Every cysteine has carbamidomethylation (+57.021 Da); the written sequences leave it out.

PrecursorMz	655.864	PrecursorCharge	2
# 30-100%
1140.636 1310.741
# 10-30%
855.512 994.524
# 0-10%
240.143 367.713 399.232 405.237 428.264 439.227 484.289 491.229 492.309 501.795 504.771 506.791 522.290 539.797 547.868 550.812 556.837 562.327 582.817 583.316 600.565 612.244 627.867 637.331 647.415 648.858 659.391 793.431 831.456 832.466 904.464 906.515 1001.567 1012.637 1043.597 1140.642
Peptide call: GIPHLRPTEYK, 99%
Elemental formula: C60H95N17O16
Theoretical neutral mass: 1309.7143 Da
Share of listed intensity explained: 69%
Bond coverage: 8 of 10
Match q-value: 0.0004
Measured neutral mass: 1309.713 Da
Cleavage: one end was not made by the enzyme
Assigned peaks: y3+ at 439.227, y5+ at 637.331, y6+ at 793.431, y7+ at 906.515, y8+ at 1043.597, y8++ at 522.290, y9+ at 1140.636, b4+ at 405.237, b9+ at 1001.567, b10++ at 582.817, prec+ at 1310.741, b10++ iso1 at 583.316

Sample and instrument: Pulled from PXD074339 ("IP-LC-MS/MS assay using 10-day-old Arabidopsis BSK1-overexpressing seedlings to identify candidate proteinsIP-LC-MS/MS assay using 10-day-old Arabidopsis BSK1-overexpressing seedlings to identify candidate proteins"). The analysed material came from Arabidopsis thaliana. Proteins were proteolysed with trypsin. Spectra were recorded on timsTOF Pro using CID fragmentation.